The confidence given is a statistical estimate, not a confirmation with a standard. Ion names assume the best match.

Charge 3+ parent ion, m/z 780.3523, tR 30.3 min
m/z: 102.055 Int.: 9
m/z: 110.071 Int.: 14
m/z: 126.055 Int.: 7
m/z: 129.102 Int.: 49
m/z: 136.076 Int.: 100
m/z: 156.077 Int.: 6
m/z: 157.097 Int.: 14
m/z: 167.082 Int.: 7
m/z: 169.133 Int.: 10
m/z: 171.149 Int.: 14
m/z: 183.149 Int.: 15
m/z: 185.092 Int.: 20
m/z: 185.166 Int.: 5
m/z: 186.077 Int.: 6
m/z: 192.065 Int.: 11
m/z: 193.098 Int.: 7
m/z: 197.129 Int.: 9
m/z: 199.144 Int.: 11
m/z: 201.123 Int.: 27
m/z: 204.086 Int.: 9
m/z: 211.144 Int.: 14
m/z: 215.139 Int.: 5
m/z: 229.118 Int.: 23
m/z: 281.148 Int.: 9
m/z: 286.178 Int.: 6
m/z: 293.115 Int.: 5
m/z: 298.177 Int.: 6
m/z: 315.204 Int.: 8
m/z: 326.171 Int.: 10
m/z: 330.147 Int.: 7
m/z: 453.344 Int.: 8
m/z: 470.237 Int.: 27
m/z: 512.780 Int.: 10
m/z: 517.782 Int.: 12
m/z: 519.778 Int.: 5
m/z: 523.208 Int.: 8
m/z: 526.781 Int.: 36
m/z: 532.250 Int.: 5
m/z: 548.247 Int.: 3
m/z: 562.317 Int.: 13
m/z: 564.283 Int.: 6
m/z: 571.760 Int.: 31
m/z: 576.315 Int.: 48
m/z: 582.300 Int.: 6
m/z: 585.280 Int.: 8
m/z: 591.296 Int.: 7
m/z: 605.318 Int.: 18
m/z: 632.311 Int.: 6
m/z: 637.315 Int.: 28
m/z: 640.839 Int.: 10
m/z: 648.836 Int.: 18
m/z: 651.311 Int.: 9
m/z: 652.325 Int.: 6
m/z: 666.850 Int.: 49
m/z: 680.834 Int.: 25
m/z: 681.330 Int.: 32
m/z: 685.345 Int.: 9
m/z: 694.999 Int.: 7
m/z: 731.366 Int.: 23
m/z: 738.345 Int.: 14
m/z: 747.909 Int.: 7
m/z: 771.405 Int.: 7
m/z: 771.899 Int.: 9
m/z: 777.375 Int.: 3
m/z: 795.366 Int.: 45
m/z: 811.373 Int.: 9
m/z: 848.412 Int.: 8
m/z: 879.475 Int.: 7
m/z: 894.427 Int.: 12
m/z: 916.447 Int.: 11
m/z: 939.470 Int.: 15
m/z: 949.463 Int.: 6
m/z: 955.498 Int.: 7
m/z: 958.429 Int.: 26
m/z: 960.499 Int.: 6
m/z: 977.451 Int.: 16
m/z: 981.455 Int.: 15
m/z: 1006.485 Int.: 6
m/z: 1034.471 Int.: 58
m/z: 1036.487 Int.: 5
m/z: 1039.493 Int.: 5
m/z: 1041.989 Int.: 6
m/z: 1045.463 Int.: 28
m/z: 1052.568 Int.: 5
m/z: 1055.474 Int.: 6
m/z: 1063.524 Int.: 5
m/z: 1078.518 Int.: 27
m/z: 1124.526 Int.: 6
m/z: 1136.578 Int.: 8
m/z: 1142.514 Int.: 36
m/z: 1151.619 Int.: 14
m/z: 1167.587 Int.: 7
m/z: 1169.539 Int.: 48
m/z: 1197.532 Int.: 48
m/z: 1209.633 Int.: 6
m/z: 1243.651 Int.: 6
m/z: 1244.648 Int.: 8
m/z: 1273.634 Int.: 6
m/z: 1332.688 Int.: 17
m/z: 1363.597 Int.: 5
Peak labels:
y4	564.283
y5	651.311
y6	738.345
y7	795.366
y8	958.429
y9	1045.463
y10	1142.514
y10 2+	571.760
b6	685.345
b7	848.412
b8	977.451
b9	1034.471
b10	1197.532
y2-CH4SO	215.139
y7-CH4SO	731.366
y8-CH4SO	894.427
y10-CH4SO	1078.518
b12-H2O	1363.597
a10	1169.539
E immonium	102.055
Y immonium	136.076
Sequence: VWRDGAYEGYPSYGSSERLM[Oxidation] 99%
Elemental formula: C103H147N27O34S | Theoretical neutral mass: 2338.0324 Da | Bonds covered: 11 of 19 | Source protein: Uncharacterized protein LOC103523241 (LOC103523241, A0A1S3DSU7) | Location: 149-168 | Measured neutral mass: 2338.035 Da | Residues whose order the peaks leave open: V1-A6, E17-M20

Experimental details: Material from Diaphorina citri was analysed. Peptides extracted with phenol, chloroform/methanol or TCA/acetone methods, separated by centrifugal ultrafiltration, desalted, and analysed by high-resolution LC-MS/MS on an Orbitrap Fusion Lumos. The experiment did not involve protease digestion of the sample. Instrument | Orbitrap Fusion Lumos.